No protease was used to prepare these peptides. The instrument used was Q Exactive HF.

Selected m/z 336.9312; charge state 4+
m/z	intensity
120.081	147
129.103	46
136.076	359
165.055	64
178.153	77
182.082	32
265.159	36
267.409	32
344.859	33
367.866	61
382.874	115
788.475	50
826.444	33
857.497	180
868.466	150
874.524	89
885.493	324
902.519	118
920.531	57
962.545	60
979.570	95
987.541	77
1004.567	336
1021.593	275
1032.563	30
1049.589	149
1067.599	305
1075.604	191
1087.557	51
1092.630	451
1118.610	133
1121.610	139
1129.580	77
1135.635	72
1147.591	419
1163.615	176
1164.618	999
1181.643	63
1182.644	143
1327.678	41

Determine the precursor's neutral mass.
1343.696 Da, the result of (m/z minus 1.00728) times 4.

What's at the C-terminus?
Tyrosine (Y)

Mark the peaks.
182.082 y(1) +Y
788.475 b(5)
902.519 b(6) +N
1049.589 b(7) +F
885.493 b(6)-17
1032.563 b(7)-17
874.524 a(6)
1021.593 a(7)
120.081 imm(F)
136.076 imm(Y)

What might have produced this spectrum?
1. RRYRRNFNY (99%)